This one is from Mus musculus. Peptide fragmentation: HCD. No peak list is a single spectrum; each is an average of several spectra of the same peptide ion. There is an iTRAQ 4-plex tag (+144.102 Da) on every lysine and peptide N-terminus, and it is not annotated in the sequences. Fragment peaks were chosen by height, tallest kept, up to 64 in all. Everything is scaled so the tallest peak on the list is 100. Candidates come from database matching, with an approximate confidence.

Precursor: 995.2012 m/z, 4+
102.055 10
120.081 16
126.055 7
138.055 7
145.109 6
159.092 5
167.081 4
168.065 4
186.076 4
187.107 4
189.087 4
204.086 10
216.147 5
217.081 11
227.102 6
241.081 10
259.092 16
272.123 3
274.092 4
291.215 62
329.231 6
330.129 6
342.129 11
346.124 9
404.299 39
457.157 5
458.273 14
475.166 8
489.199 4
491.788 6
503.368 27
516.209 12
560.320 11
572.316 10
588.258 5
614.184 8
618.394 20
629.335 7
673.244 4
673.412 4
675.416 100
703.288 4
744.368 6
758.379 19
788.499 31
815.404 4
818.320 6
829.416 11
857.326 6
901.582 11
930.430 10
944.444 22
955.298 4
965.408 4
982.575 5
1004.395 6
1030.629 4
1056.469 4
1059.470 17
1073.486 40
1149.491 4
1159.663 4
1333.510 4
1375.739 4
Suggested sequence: ALENGEADEPS[Phospho]FSDPEDFVDDVSEEELLGDVLK
Certainty: low
Lower-ranked matches: ALENGEADEPSFS[Phospho]DPEDFVDDVSEEELLGDVLK (low)
Positional isomers that this scan does not fully resolve.
From protein: Eukaryotic translation initiation factor 3 subunit B (Eif3b, Q8JZQ9) | Position in protein: 131-163 | Species: Mus musculus
Interpreted peaks, taking the likeliest candidate: 102.055 = imm E, 120.081 = imm F, 145.109 = intact tag, 187.107 = internal VS, 189.087 = internal SE-CO, 216.147 = b1, 217.081 = internal SE, 227.102 = internal EP, 241.081 = internal EE-H2O, 259.092 = internal EE, 272.123 = internal GDV, 291.215 = y1, 329.231 = b2, 330.129 = internal VDD, 342.129 = internal DEP, 346.124 = internal SEE, 404.299 = y2, 457.157 = internal DPED, 458.273 = b3, 475.166 = internal SEEE, 489.199 = internal PEDF, 503.368 = y3, 572.316 = b4, 588.258 = internal PEDFV, 614.184 = internal PS[Phospho]FSD, 618.394 = y4, 629.335 = b5, 675.416 = y5, 703.288 = internal PEDFVD, 758.379 = b6, 788.499 = y6, 829.416 = b7, 901.582 = y7, 944.444 = b8, 1030.629 = y8, 1056.469 = b9-NH3, 1073.486 = b9, 1159.663 = y9, 1375.739 = y11